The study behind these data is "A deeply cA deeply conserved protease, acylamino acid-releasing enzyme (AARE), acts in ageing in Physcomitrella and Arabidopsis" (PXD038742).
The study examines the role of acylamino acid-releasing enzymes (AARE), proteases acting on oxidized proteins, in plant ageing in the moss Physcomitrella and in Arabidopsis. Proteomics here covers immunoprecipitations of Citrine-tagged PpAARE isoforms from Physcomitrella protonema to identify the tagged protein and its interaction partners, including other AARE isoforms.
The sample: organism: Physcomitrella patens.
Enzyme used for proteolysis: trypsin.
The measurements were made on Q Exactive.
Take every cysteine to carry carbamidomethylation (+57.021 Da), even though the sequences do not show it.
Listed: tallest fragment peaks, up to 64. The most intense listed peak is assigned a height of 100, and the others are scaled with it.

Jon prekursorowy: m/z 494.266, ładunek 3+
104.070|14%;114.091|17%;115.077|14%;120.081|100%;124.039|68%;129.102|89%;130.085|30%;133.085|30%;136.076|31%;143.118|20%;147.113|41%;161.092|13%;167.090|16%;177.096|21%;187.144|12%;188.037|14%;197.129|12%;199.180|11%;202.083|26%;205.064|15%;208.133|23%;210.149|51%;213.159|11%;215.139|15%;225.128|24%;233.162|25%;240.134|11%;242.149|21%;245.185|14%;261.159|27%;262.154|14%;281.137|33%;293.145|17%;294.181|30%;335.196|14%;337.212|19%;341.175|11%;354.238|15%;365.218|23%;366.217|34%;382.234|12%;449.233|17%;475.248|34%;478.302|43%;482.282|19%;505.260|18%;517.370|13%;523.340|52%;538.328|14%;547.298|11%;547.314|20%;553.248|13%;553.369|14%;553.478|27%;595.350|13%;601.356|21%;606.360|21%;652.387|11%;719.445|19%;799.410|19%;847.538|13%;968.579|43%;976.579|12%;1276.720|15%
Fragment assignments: 147.113 is y1; 294.181 is y2; 365.218 is y3; 478.302 is y4; 606.360 is y5; 719.445 is y6; 847.538 is y7; 976.579 is y8; 538.328 is y9²⁺; 595.350 is y10²⁺; 1276.720 is y11; 205.064 is b2; 129.102 is y1-H2O; 130.085 is y1-NH3; 120.081 is immonium F
First choice: GM[Oxidation]SNVEKIQLAFK (prob. 99%)
Bond coverage: 11 of 12; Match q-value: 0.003; Source protein: Uncharacterized protein (LOC112291799, A0A2K1JIX3); Location: 24-36; Cleavage: one end was not made by the enzyme; Stretches of unproven order: G1-M2